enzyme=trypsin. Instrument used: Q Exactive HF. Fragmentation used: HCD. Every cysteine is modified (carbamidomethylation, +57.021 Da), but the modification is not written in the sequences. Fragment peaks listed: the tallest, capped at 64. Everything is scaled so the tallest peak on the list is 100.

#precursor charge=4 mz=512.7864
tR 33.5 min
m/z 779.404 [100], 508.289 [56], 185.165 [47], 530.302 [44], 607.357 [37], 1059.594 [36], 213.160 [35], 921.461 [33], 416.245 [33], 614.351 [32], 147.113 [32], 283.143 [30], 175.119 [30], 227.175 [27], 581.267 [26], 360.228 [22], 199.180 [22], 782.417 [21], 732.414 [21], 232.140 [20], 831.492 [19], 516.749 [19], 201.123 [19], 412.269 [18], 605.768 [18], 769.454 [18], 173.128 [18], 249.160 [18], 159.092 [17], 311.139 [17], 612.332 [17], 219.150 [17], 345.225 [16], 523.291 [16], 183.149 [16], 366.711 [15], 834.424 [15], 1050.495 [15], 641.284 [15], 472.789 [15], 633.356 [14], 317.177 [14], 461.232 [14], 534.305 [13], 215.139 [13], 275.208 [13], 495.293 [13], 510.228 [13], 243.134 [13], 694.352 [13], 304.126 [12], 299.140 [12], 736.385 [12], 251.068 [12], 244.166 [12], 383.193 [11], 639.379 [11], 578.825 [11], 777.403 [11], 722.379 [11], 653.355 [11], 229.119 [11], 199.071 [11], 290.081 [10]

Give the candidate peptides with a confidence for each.
KPGHNVVVLDPIGDVYAVR
P(correct): 0.99

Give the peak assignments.
y1 175.119, b6(2+) 317.177, y3 345.225, b7(2+) 366.711, int(DPIG) 383.193, b8(2+) 416.245, b9(2+) 472.789, y4 508.289, b10(2+) 530.302, b11(2+) 578.825, y5 607.357, y6 722.379, b7 732.414, y7 779.404, b8 831.492, b10 1059.594